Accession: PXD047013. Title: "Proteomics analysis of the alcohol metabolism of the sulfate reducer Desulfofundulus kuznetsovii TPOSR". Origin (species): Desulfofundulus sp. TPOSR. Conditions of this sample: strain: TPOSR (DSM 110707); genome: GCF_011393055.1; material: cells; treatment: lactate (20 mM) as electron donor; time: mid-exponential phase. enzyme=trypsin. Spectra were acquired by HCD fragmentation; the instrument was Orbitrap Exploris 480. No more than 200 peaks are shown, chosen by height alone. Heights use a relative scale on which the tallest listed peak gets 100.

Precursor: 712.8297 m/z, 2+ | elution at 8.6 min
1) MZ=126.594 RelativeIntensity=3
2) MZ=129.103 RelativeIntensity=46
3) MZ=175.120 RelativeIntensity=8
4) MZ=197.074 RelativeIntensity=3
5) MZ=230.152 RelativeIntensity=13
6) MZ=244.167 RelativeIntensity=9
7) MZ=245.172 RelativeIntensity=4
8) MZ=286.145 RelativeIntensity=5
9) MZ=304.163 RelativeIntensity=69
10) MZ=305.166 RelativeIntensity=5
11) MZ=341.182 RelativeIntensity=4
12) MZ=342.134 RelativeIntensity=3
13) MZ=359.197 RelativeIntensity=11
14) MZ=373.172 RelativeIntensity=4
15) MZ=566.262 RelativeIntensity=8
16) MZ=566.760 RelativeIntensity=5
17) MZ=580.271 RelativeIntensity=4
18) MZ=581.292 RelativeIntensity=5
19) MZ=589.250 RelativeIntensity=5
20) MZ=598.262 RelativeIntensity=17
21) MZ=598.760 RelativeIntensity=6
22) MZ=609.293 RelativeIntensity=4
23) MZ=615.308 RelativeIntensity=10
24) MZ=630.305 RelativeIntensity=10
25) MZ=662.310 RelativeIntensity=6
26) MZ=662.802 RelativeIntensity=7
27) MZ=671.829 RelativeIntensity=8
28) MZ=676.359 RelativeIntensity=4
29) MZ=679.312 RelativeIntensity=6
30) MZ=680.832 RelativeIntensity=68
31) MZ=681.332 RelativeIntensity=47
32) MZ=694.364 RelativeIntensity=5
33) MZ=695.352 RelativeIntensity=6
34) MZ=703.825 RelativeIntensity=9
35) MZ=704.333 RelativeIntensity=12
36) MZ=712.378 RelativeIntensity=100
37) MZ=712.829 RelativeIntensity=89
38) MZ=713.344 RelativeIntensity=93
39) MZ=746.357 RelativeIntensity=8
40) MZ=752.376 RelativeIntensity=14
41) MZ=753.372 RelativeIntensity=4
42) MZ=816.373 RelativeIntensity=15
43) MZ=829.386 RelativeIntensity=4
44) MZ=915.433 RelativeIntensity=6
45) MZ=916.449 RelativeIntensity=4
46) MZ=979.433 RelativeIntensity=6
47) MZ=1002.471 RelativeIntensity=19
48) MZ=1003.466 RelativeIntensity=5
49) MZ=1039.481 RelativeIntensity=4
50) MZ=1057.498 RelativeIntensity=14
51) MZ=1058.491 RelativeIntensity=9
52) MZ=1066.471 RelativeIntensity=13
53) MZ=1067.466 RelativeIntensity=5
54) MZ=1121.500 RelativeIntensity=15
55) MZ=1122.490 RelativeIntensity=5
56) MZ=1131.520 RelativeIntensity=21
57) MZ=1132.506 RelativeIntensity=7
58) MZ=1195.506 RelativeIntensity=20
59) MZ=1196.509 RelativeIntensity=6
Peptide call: TKESYHM[+15.9949]IDER [firm]
Error: +3.3 ppm
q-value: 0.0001
Source protein: D-3-phosphoglycerate dehydrogenase (SAMN02745219_03140, A0A1M6LFM6)
Residues: 206-216
Precursor neutral mass: 1423.645 Da
Order taken from the database: M7-D9
Peak identities: 175.12 [y1] | 230.15 [b2] | 304.16 [y2] | 305.17 [y2+i] | 341.18 [b3-H2O] | 359.20 [b3] | 566.26 [y9-CH4SO^2] | 566.76 [y9-CH4SO^2+i] | 589.25 [y9-H2O^2] | 598.26 [y9^2] | 598.76 [y9^2+i] | 609.29 [b5] | 630.31 [y10-CH4SO^2] | 662.31 [y10^2] | 679.31 [y5] | 680.83 [p-CH4SO^2] | 681.33 [p-CH4SO^2+i] | 703.83 [p-H2O^2] | 704.33 [p-H2O^2+i] | 712.83 [p^2] | 746.36 [b6] | 752.38 [y6-CH4SO] | 816.37 [y6] | 829.39 [b7-CH4SO] | 915.43 [y7-CH4SO] | 979.43 [y7] | 1002.47 [y8-CH4SO] | 1003.47 [y8-CH4SO+i] | 1057.50 [b9-CH4SO] | 1066.47 [y8] | 1067.47 [y8+i] | 1121.50 [b9] | 1131.52 [y9-CH4SO] | 1195.51 [y9] | 1196.51 [y9+i]